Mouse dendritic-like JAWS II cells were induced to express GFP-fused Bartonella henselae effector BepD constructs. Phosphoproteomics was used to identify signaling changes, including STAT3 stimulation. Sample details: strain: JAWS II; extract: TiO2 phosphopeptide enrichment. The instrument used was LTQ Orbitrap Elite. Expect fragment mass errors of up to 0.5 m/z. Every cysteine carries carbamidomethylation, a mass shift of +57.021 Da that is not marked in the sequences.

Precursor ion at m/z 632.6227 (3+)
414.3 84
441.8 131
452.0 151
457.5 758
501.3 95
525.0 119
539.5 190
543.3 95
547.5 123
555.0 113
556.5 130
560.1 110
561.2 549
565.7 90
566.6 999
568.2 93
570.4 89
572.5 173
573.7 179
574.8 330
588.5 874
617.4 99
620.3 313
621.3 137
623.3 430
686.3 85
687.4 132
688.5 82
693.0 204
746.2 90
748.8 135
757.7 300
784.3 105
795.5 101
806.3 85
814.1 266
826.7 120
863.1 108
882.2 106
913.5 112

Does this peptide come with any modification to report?
Yes, the peptide carries phosphorylation on S13.

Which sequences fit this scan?
- GNLETHEDSQVFS[Phospho]PKK (98%)

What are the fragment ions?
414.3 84 b4
441.8 131 n/a
452.0 151 y8-H3PO4^2
457.5 758 y7^2
501.3 95 n/a
525.0 119 n/a
539.5 190 n/a
543.3 95 n/a
547.5 123 n/a
555.0 113 n/a
556.5 130 b10^2
560.1 110 n/a
561.2 549 n/a
565.7 90 n/a
566.6 999 n/a
568.2 93 n/a
570.4 89 n/a
572.5 173 n/a
573.7 179 n/a
574.8 330 n/a
588.5 874 n/a
617.4 99 n/a
620.3 313 n/a
621.3 137 n/a
623.3 430 y10^2
686.3 85 y5
687.4 132 y6-H3PO4
688.5 82 n/a
693.0 204 y12-H3PO4^2
746.2 90 n/a
748.8 135 n/a
757.7 300 y13-H3PO4^2
784.3 105 n/a
795.5 101 n/a
806.3 85 y13^2
814.1 266 y14-H3PO4^2
826.7 120 n/a
863.1 108 y14^2
882.2 106 n/a
913.5 112 y7

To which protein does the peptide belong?
Zinc finger CCCH domain-containing protein 13 (Zc3h13, E9Q784), residues 1057 to 1072.

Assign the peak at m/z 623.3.
The ion y10^2 accounts for m/z 623.3: the last 10 residues (EDSQVFSPKK), charge 2+.